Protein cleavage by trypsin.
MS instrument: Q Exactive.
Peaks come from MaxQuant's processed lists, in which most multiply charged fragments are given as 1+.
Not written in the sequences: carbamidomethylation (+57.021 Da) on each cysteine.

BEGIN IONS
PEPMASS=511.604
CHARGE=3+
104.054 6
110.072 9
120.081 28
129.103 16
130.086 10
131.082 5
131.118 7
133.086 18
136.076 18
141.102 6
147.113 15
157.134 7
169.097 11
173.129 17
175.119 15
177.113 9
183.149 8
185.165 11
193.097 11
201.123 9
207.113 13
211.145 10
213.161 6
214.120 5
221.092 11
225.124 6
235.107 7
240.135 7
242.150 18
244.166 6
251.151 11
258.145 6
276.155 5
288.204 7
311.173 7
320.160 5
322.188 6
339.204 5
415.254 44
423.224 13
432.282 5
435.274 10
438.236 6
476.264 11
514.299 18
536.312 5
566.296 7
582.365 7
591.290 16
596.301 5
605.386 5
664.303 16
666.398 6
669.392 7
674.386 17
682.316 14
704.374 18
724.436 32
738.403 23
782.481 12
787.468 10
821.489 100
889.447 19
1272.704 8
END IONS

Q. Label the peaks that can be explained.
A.
- y1 +K, 147.11
- y2 +E, 276.16
- y3 +F, 423.22
- y4 +L, 536.31
- y6 +TT, 738.40
- b2 +LH, 251.15
- b6, 682.32
- y1-H2O, 129.10
- y1-NH3, 130.09
- y2-H2O, 258.15
- b6-H2O, 664.30
- H immonium, 110.07
- F immonium, 120.08

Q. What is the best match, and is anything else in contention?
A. LHTENSLTTLFEK
Probability correct: 99%
Other possibilities: none

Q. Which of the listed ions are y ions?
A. y1, y2, y3, y4 and y6.

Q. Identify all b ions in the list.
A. b2 and b6.

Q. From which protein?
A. Ribose-phosphate pyrophosphokinase, putative (Tb05.27M3.210, Q57Z76), residues 641 to 653.